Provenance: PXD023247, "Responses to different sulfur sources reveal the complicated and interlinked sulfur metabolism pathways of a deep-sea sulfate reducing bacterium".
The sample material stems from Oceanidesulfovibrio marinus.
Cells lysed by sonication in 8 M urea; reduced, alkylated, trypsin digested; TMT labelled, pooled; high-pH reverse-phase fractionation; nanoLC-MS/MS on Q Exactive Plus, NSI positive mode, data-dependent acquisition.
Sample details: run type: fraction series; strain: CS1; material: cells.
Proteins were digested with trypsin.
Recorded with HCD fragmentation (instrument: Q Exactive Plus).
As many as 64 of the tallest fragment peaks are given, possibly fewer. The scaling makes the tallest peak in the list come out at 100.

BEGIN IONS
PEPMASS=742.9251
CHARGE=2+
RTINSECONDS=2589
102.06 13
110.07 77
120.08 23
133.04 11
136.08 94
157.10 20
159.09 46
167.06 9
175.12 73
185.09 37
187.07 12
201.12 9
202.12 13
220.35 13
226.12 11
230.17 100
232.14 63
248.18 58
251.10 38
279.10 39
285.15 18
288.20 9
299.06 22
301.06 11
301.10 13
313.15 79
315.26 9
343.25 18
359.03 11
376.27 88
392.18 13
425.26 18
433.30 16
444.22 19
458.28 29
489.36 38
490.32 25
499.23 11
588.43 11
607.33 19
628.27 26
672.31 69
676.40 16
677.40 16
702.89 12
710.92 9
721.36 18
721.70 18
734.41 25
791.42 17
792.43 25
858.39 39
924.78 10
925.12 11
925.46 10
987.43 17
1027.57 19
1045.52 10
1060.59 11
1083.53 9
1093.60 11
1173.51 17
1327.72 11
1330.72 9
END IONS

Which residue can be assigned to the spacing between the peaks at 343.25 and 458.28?
The residue matching the gap of 115.03 is aspartate (D), residue mass 115.03.

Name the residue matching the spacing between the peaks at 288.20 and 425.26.
That is a gap of 137.06, so it matches histidine (H) (residue mass 137.06).

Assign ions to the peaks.
whole tag (230.17) | immonium H (110.07) | y1 (175.12) | b2 (458.28) | precursor-NH3++ (734.41) | immonium F (120.08) | y9 (1027.57) | y3 (425.26) | b1 (343.25) | immonium E (102.06) | b8 (1060.59) | y2 (288.20) | a1 (315.26)

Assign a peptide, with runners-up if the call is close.
(tmt)-LDGFGVIEHIR
Confidence: 99%

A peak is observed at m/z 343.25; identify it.
m/z 343.25: b1, the first residue (L), charge 1+.

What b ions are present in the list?
b1, b2 and b8.

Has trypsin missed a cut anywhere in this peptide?
Zero missed sites.

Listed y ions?
y1, y2, y3 and y9.